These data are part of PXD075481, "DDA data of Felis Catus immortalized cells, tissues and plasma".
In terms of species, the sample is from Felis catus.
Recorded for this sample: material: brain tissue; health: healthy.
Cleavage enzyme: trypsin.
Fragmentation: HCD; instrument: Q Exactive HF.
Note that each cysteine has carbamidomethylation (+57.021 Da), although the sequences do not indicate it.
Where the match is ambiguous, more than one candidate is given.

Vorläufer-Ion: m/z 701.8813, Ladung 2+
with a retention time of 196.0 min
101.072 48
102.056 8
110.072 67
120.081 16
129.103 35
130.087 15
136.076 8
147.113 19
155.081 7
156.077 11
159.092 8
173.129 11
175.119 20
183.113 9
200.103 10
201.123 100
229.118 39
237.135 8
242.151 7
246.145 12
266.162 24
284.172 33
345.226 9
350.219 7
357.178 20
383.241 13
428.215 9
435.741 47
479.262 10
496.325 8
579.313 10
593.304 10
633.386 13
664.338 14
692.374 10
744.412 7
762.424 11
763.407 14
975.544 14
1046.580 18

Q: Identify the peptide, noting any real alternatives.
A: DLQANVEHLVHK (99%)

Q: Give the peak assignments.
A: 101.072 [immonium Q], 102.056 [immonium E], 110.072 [immonium H], 129.103 [y1-H2O], 130.087 [y1-NH3], 147.113 [y1], 200.103 [int(QA)], 201.123 [a2], 229.118 [b2], 237.135 [int(VH)], 242.151 [int(LQ)], 266.162 [y2-H2O], 284.172 [y2], 350.219 [int(HLV)], 357.178 [b3], 383.241 [y3], 428.215 [b4], 479.262 [y8-H2O^2], 496.325 [y4], 579.313 [y10-NH3^2], 633.386 [y5], 744.412 [y6-H2O], 762.424 [y6], 975.544 [y8], 1046.580 [y9]

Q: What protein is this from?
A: ATP-dependent 6-phosphofructokinase (PFKM, A0ABI8AH60), residues 683 to 694.

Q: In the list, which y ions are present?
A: y1, y2, y3, y4, y5, y6, y8 and y9.

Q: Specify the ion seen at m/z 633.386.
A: m/z 633.386 is identified as y5, representing the last 5 residues (HLVHK), charge 1+.

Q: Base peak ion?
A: At m/z 201.123 the ion is a2, which denotes the first 2 residues (DL), charge 1+, minus CO.